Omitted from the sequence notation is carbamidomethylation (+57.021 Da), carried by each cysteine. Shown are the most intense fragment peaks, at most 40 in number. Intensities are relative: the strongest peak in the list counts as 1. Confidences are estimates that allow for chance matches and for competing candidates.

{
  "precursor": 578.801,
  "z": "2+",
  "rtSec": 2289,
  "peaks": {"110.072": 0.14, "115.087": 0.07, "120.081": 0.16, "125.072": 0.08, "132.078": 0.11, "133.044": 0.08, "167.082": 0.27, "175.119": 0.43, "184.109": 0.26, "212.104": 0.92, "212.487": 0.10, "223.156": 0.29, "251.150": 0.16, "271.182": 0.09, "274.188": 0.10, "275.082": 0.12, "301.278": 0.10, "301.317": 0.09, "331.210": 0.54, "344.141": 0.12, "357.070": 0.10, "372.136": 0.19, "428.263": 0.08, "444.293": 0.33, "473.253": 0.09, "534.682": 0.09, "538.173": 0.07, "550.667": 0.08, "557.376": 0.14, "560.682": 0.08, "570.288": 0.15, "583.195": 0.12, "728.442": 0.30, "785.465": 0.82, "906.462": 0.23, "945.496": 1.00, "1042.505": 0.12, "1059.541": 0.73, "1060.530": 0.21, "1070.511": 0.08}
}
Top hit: PNCGGNLLGVR
ID confidence: very high
Not ruled out: none
Chemical formula: C47H81N17O15S
Calculated mass: 1155.5819 Da
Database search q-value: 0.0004
From protein: Aggrecan core protein (ACAN, P16112)
Location: 316-326
Taxon: Homo sapiens
Order not shown by the fragments: G5-N6
Interpreted peaks:
175.119: y_1 +R
274.188: y_2 +V
331.210: y_3 +G
444.293: y_4 +L
557.376: y_5 +L
728.442: y_7 +GN
785.465: y_8 +G
945.496: y_9 +C
473.253: y_9^2
1059.541: y_10 +N
212.104: b_2 +PN
372.136: b_3 +C
1042.505: y_10-NH3
583.195: b_6-NH3
184.109: a_2
344.141: a_3
570.288: p-NH3^2
275.082: internal NC
133.044: C(cam) immonium

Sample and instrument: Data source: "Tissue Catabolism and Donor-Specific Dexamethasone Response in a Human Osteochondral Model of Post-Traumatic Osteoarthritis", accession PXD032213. Sample: Homo sapiens. Protease for the digest: trypsin. Fragmentation: HCD; instrument: Q Exactive HF-X.